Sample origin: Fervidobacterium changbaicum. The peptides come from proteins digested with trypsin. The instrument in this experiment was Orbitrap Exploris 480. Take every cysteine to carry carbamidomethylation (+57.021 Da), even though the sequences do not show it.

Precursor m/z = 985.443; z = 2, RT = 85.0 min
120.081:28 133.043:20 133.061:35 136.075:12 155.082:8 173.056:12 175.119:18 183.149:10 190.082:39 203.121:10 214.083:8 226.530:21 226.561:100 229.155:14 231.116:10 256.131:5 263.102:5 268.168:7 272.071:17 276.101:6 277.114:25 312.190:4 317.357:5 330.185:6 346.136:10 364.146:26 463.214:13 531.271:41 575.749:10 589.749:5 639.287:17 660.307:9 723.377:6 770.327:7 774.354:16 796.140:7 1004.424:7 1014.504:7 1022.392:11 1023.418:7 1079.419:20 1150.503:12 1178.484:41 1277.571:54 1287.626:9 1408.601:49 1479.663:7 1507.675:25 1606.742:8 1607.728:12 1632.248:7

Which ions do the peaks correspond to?
133.06 y1 +N; 190.08 y2 +G; 277.11 y3 +S; 364.15 y4 +S; 463.21 y5 +V; 639.29 b6; 770.33 b7 +M; 1022.39 b9 +DH; 1079.42 b10 +G; 1178.48 b11 +V; 589.75 b11^2+; 1277.57 b12 +V; 1408.60 b13 +M; 1507.68 b14 +V; 1606.74 b15 +V; 173.06 y2-17; 346.14 y4-18; 774.35 y15-18^2+; 1150.50 a11; 203.12 int. VM-28; 231.12 int. VM; 263.10 int. FD; 330.19 int. VVM; 120.08 immonium F; 136.08 immonium Y

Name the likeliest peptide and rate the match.
AAFDYAMDHGVVMVVSSGN
Match probability: 99%
Runners-up: none

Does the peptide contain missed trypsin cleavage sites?
Missed cleavages: none.